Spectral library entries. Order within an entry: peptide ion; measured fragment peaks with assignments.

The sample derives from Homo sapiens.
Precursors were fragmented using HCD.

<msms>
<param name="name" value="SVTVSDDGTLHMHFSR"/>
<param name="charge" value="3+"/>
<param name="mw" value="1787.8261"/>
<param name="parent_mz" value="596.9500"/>
<mz>110.072 120.081 129.103 130.087 136.076 144.081 147.114 159.113 173.129 175.119 187.108 201.123 203.121 270.145 310.176 354.689 511.288 513.272 543.271 543.774 546.277 580.283 600.785 601.287 651.319 677.319 701.811 722.361 747.414 751.350 771.247 801.876 814.381 828.416 884.335 927.463 1019.387 1047.393 1324.305 1390.890</mz>
<intensity>40 14 36 12 42 13 23 100 58 14 51 16 13 34 14 12 9 9 9 10 36 11 24 28 26 16 82 47 10 26 28 37 32 9 29 13 11 14 10 9</intensity>
<annotation>"imm H" "imm F" "" "" "" "" "" "a2" "int(VT-CO)" "y1" "b2" "int(VT)" "" "b3-H2O" "" "" "" "" "y9++" "y9++ isotope" "y4" "" "y10++" "y10++ isotope" "" "y5" "y12++" "" "" "y13++" "" "y14++" "y6" "" "" "y7" "" "" "" ""</annotation>
</msms>
Confidence: 99%

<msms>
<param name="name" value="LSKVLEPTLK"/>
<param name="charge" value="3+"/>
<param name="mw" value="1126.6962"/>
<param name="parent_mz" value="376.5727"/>
<mz>102.055 120.081 129.102 130.086 136.076 147.113 171.112 173.128 181.097 182.081 187.144 198.123 199.107 216.134 229.652 256.166 257.191 260.196 294.181 297.192 299.202 312.191 315.202 329.218 361.244 371.229 400.292 410.275 428.287 440.286 458.297 464.296 507.812 541.367 557.329 569.330 587.338 700.423 781.480 799.490</mz>
<intensity>17 5 100 11 7 25 7 6 13 6 6 7 15 38 29 10 14 24 9 10 6 7 17 6 19 7 12 6 21 9 76 7 13 5 12 16 12 36 11 49</intensity>
<annotation>"imm E" "" "y1-H2O" "y1-NH3" "" "y1" "int(PT-CO)" "a2" "int(PT-H2O)" "" "" "int(SK-H2O)" "int(PT)" "int(SK)" "y4++" "" "" "y2" "" "int(SKV-H2O)" "" "b3-NH3" "int(SKV)" "b3" "y3" "" "a4" "b4-H2O" "b4" "y4-H2O" "y4" "y8++" "y9++" "b5" "" "y5-H2O" "y5" "y6" "y7-H2O" "y7"</annotation>
</msms>
Confidence: 99%